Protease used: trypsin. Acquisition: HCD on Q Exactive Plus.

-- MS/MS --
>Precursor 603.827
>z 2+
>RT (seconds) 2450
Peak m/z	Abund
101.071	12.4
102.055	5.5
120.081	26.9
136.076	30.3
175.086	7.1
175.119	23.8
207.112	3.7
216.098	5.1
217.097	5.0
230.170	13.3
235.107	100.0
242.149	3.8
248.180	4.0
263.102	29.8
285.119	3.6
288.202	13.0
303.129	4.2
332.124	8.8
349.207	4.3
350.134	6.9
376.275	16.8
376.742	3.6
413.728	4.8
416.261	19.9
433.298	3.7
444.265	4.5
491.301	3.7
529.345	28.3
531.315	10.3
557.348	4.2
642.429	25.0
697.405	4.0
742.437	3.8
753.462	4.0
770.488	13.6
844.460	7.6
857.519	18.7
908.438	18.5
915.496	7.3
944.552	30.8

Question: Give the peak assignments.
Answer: immonium Q at 101.071, immonium F at 120.081, y1+ at 175.119, internal SQ at 216.098, a2+ at 235.107, internal QL at 242.149, b2+ at 263.102, internal SSQ-H2O at 285.119, y2+ at 288.202, internal SSQ at 303.129, b3-H2O+ at 332.124, b3+ at 350.134, y3+ at 416.261, y4+ at 529.345, y5+ at 642.429, y6-NH3+ at 753.462, y6+ at 770.488, y7+ at 857.519, y8+ at 944.552

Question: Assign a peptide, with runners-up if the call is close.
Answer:
1. DFSSQLLQIR (very strong)

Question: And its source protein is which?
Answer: Leucine-binding protein domain-containing protein (DQK91_05260, A0A6P1ZKE0), residues 233 to 242.

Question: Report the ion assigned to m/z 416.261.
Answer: m/z 416.261 is identified as y3+, representing the last 3 residues (QIR), charge 1+.